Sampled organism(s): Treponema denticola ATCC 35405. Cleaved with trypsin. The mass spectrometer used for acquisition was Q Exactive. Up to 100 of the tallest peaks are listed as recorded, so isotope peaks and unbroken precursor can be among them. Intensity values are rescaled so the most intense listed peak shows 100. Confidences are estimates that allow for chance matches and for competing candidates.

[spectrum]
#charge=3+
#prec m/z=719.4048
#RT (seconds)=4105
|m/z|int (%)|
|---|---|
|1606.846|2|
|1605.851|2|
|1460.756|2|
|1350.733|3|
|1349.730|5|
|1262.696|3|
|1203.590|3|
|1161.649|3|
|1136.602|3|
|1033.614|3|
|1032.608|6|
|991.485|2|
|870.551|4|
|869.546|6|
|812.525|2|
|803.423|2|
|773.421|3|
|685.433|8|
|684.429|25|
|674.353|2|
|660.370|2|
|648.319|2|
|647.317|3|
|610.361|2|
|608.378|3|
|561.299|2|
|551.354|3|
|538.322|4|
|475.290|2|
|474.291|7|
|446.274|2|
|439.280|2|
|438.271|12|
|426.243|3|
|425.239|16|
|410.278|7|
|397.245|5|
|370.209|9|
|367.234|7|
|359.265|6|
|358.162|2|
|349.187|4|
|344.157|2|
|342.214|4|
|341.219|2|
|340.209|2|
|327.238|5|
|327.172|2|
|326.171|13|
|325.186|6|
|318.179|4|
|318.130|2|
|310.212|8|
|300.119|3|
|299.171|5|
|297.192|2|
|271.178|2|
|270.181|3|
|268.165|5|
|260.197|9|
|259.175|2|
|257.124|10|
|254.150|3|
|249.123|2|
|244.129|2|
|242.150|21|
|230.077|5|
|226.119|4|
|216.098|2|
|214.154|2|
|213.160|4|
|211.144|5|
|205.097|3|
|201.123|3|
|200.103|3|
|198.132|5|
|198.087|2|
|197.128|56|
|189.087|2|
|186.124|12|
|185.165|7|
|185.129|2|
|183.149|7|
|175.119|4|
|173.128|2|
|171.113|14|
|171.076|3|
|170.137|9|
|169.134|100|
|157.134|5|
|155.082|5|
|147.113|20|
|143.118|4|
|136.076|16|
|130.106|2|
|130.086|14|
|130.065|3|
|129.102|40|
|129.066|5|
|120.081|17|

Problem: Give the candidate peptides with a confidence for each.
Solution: PVLGAIGAQSTEYGKPIDVIK
Certainty: almost certain

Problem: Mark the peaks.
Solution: a2 169.134, b2 197.128, y1-18 129.102, y6 684.429, int(LGA) 242.150, y1 147.113, immonium Y 136.076, int(PIDV) 425.239, int(LG) 171.113, y1-17 130.086, int(PID) 326.171, b5 438.271, int(GK) 186.124, int(GAQ) 257.124, y2 260.197, int(IGAQ) 370.209, a2 isotope 170.137, y6 isotope 685.433, b3 310.212, int(PI-28) 183.149, int(VL-28) 185.165, b4 367.234, y4 474.291, a5 410.278, y8 869.546, y3 359.265, y9 1032.608, int(GAIG) 299.171, b2 isotope 198.132, y12 1349.730, int(GA) 129.066, int(PI) 211.144, int(AI-28) 157.134, int(PIDVI) 538.322, int(YGK) 349.187, int(LG-28) 143.118, int(VL) 213.160, y8 isotope 870.551, int(ST-18) 171.076, y12 isotope 1350.733, int(AQ) 200.103, y9 isotope 1033.614, int(PIDV) isotope 426.243, b6 551.354, int(VLG) 270.181, y11 1262.696, b7 608.378, y10 1161.649, int(STE-18) 300.119, y1-18 isotope 130.106, y4 isotope 475.290, y15^2+ 803.423, int(QS) 216.098, y7 812.525, y15 isotope 1606.846, y15 1605.851, int(QS-18) 198.087, int(VLGA) 341.219, y13-17 1460.756, int(PID) isotope 327.172, int(AI) 185.129, int(STE) 318.130, int(GAQS) 344.157, int(ST) 189.087

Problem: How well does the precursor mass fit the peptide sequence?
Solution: The m/z should be 719.4036 in theory, so the error is +1.7 ppm.

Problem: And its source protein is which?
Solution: Ferritin (TDE_0449, Q73QJ4), residues 67 to 87.

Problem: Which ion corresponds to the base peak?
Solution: The ion observed at m/z 169.134 is a2. It represents the first 2 residues (PV), charge 1+, minus CO.

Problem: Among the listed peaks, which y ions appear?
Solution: y1, y2, y3, y4, y6, y7, y8, y9, y10, y11, y12 and y15.